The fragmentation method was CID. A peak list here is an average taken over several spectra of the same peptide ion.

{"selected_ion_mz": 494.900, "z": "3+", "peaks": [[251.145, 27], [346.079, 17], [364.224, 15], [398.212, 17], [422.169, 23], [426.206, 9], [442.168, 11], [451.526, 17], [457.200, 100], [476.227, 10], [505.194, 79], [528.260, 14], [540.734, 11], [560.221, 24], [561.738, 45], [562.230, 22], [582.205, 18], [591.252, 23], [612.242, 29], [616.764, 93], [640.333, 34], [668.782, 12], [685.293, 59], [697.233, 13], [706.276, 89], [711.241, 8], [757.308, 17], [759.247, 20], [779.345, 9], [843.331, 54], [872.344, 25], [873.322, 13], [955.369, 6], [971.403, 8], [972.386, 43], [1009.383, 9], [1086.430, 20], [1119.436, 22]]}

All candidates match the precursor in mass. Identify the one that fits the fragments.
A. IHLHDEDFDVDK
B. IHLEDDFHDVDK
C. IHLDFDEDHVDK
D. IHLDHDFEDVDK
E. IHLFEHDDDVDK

Best fit: E
Ion matches (b and y): 9 for A, 9 for B, 8 for C, 9 for D and 14 for E.

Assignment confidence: very strong
Labelled peaks: 251.145 b2, 346.079 DDD internal, 364.224 b3, 398.212 HLF internal, 422.169 y7(2+), 457.200 y11(3+), 476.227 y4, 560.221 y9(2+), 561.738 b9(2+), 562.230 b9(2+) 13C, 591.252 y5, 616.764 y10(2+), 640.333 b5, 668.782 b11(2+), 685.293 y11(2+), 706.276 y6, 843.331 y7, 1119.436 y9